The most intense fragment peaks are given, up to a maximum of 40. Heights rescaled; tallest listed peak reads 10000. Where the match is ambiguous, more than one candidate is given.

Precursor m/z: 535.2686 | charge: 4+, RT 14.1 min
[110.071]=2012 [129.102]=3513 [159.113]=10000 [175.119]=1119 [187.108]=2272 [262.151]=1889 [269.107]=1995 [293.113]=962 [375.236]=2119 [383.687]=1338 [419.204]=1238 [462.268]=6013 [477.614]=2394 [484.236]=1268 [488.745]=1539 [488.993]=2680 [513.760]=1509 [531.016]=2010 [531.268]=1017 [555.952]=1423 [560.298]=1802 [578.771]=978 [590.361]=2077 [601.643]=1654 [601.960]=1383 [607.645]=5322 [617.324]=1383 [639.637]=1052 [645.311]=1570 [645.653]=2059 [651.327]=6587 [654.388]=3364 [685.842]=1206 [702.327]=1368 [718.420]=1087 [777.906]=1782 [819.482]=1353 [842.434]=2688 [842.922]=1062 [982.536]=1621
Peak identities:
175.119,y1
262.151,y2
375.236,y3
462.268,y4
590.361,y5
718.420,y6
819.482,y7
982.536,y8
560.298,y9++
617.324,y10++
685.842,y11++
777.906,y13++
842.434,y14++
607.645,y15+++
651.327,y16+++
488.745,y16++++
187.108,b2
578.771,b10++
159.113,a2
531.016,precursor-NH3++++
269.107,MH internal
110.071,immonium H
488.993,y16++++ 13C
531.268,precursor-NH3++++ 13C
Leading candidate: SVMHEALHNHYTQKSISR
Posterior probability: 99%
Mods: none; Molecular formula: C91H144N30O28S; Explained intensity: 70%; Termini: one end was not made by the enzyme

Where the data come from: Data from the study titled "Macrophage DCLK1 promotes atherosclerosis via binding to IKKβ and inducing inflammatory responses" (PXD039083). Biological source: Homo sapiens. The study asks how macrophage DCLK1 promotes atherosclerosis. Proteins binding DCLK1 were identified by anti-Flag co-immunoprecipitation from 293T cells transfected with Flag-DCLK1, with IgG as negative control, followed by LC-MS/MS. Conditions of this sample: strain: HEK293T; material: cell lysate immunoprecipitate; genotype: Flag-DCLK1 overexpression; extract: co-immunoprecipitation. The protease here was trypsin. Mass spectrometer Q Exactive Plus, fragmentation HCD.